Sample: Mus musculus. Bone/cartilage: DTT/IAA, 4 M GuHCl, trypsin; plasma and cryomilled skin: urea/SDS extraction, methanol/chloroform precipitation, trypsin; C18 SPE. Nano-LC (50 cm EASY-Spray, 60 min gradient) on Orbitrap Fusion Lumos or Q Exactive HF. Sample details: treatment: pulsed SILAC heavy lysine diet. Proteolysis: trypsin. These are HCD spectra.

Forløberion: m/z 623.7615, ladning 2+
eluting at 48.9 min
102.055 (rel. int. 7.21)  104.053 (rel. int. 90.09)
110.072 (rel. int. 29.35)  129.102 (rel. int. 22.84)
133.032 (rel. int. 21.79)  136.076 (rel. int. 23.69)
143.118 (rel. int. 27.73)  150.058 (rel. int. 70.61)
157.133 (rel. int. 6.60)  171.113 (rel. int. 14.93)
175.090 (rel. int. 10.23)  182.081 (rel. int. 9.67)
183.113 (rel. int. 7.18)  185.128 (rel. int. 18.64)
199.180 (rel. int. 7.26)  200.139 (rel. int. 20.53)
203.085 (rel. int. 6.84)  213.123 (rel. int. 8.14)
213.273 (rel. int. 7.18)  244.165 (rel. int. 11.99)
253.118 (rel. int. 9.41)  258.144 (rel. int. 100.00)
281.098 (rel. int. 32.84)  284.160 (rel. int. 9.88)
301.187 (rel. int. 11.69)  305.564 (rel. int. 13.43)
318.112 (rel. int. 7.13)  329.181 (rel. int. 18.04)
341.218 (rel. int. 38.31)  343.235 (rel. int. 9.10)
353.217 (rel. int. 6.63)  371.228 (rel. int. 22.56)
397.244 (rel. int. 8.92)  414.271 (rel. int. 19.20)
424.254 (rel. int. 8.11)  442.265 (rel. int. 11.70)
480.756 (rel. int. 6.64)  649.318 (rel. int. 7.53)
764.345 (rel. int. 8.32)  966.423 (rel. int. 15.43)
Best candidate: YDKIEDMAMM (confidence 80%)
Fragment matches:
102.055 (rel. int. 7.21)[imm. E]  104.053 (rel. int. 90.09)[imm. M]
110.072 (rel. int. 29.35)[?]  129.102 (rel. int. 22.84)[?]
133.032 (rel. int. 21.79)[?]  136.076 (rel. int. 23.69)[imm. Y]
143.118 (rel. int. 27.73)[?]  150.058 (rel. int. 70.61)[y1]
157.133 (rel. int. 6.60)[?]  171.113 (rel. int. 14.93)[?]
175.090 (rel. int. 10.23)[?]  182.081 (rel. int. 9.67)[?]
183.113 (rel. int. 7.18)[?]  185.128 (rel. int. 18.64)[?]
199.180 (rel. int. 7.26)[?]  200.139 (rel. int. 20.53)[?]
203.085 (rel. int. 6.84)[?]  213.123 (rel. int. 8.14)[?]
213.273 (rel. int. 7.18)[?]  244.165 (rel. int. 11.99)[?]
253.118 (rel. int. 9.41)[?]  258.144 (rel. int. 100.00)[?]
281.098 (rel. int. 32.84)[y2]  284.160 (rel. int. 9.88)[?]
301.187 (rel. int. 11.69)[?]  305.564 (rel. int. 13.43)[?]
318.112 (rel. int. 7.13)[int DMA]  329.181 (rel. int. 18.04)[?]
341.218 (rel. int. 38.31)[?]  343.235 (rel. int. 9.10)[?]
353.217 (rel. int. 6.63)[int KIE-H2O]  371.228 (rel. int. 22.56)[int KIE]
397.244 (rel. int. 8.92)[?]  414.271 (rel. int. 19.20)[?]
424.254 (rel. int. 8.11)[?]  442.265 (rel. int. 11.70)[?]
480.756 (rel. int. 6.64)[?]  649.318 (rel. int. 7.53)[b5]
764.345 (rel. int. 8.32)[b6]  966.423 (rel. int. 15.43)[b8]